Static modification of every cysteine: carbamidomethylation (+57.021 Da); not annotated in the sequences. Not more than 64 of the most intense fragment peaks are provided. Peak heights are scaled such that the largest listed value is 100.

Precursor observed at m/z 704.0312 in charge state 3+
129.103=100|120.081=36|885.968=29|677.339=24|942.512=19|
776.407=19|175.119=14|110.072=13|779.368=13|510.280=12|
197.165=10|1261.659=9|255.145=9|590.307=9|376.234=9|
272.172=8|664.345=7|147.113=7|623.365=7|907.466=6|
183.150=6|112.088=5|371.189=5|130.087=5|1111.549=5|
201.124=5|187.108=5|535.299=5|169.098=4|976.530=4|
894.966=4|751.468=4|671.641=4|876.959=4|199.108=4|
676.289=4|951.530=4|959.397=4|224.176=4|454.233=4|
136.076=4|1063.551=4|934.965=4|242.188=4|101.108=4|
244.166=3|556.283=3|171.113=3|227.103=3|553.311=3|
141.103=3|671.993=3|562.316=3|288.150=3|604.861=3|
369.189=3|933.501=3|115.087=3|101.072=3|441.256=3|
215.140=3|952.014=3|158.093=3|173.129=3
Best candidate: KLGGGRIS[Phospho]PTSSIVSGFNPR 99%
Mass error: -0.7 ppm | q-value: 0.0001 | Protein's organism: Neurospora crassa | Order not shown by the fragments: K1-L2, G3-S8, P9-T10, S12-I13, G16-N18
Fragment ions: 120.081 F immonium; 885.968 y18-H3PO4++; 677.339 y6; 942.512 y19-H3PO4++; 776.407 y7; 175.119 y1; 1261.659 y12; 255.145 y2-NH3; 590.307 y5; 376.234 b8-H3PO4++; 272.172 y2; 112.088 R-NH3 immonium; 201.124 int. SI; 187.108 int. VS; 169.098 int. VS-H2O; 976.530 y9; 751.468 b8-H3PO4; 199.108 int. PT; 224.176 b2-H2O; 1063.551 y10; 934.965 y18++; 242.188 b2; 101.108 a1; 171.113 int. LG; 141.103 b3-H2O++; 562.316 b12-H3PO4++; 369.189 y3-NH3; 158.093 y1-NH3; 173.129 int. SI-CO

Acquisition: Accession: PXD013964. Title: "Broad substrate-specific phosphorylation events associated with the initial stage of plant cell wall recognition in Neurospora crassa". Sample organism: Neurospora crassa. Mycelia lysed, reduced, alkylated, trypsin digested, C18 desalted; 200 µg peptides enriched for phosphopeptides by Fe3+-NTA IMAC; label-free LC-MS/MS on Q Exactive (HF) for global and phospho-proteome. Proteolysis: trypsin.